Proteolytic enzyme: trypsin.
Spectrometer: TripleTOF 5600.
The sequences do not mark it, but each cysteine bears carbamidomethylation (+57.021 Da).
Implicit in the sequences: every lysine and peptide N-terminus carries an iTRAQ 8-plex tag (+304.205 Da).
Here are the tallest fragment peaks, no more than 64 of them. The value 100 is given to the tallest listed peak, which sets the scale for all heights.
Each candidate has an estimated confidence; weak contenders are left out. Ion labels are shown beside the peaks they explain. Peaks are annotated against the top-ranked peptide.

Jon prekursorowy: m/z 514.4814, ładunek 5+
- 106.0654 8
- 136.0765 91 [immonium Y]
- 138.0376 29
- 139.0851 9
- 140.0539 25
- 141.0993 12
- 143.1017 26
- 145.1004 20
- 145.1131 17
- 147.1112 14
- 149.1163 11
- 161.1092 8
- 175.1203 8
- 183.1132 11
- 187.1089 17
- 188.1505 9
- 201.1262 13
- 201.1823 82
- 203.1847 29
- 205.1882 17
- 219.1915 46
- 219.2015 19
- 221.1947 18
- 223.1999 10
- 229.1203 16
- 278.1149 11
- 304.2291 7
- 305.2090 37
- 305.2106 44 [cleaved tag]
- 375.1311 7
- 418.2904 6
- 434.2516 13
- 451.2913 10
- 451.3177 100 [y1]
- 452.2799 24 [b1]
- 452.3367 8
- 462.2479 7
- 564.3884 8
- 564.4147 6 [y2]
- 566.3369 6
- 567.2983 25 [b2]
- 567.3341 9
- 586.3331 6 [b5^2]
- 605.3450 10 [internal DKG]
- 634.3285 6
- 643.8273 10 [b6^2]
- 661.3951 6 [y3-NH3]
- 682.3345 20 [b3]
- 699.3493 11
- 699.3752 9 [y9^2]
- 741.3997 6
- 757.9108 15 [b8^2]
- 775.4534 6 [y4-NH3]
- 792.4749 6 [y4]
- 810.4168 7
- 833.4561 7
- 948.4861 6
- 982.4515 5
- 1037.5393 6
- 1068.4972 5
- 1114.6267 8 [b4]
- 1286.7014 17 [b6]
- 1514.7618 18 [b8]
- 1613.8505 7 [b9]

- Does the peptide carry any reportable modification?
  No, none.

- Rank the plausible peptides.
  FDDKGDLDVYNNLK - firm

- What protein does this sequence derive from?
  Secoisolariciresinol dehydrogenase (Ahy_A08g040601, A0A445BZQ3), residues 209 to 222 (other genes whose proteins hold it: 1).

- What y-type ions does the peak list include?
  y1, y2, y4 and y9.